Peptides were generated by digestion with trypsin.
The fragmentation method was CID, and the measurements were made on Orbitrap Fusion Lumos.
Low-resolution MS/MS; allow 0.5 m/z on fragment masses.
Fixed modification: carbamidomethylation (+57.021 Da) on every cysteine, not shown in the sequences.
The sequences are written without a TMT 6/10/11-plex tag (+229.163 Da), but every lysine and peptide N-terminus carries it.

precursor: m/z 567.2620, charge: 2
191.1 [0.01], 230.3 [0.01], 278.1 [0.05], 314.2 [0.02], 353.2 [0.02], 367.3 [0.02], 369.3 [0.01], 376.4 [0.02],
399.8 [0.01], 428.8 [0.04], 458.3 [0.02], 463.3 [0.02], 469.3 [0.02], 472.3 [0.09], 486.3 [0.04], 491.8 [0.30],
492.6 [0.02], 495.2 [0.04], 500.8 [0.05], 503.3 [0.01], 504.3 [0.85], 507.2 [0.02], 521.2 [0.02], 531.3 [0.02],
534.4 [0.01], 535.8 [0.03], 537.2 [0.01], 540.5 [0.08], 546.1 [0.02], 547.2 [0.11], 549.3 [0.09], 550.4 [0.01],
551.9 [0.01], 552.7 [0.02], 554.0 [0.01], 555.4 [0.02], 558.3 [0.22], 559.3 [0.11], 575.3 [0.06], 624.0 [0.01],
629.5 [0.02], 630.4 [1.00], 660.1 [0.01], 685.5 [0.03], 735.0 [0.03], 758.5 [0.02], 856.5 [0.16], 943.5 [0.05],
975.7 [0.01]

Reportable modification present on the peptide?
No modifications to list.

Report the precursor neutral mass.
1132.509 Da, found by subtracting 1.00728 from the m/z and multiplying the difference by 2.

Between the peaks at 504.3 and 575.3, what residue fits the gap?
The gap is 71.0, which matches alanine (A), residue mass 71.0.

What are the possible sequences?
DDVAPESGD 98%

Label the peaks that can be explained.
- 278.1: y3
- 486.3: y5-H2O
- 504.3: y5
- 558.3: parent-H2O^2
- 559.3: b3
- 575.3: y6
- 630.4: b4
- 856.5: b6
- 943.5: b7